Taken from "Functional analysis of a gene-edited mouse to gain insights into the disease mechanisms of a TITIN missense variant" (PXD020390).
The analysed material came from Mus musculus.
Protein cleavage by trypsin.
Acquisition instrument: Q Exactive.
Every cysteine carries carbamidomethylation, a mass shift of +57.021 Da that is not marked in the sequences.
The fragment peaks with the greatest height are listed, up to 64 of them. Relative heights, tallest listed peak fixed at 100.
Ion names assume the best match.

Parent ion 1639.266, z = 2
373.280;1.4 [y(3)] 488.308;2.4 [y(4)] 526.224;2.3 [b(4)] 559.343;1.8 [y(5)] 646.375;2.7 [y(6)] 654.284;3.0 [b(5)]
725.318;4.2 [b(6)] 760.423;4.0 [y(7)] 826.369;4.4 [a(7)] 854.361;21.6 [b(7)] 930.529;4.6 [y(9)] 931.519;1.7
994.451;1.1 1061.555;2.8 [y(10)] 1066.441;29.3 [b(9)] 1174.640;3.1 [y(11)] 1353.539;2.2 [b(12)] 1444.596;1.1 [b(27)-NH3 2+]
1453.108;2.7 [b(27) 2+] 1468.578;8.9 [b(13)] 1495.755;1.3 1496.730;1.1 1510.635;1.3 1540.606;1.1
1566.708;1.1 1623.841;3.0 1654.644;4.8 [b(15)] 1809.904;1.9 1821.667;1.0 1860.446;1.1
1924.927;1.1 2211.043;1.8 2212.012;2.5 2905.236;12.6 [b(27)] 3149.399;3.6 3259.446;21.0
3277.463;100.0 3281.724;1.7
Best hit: [-17.0265]-QREEQAEPDGTEDADKSAYLMGLNSADLLK (prob. 0.99)
Formula: C137H217N37O54S
Share of listed intensity explained: 45%
Protein match: Myosin-6 (Myh6, Q02566)
Position in protein: 369-398
Organism: Mus musculus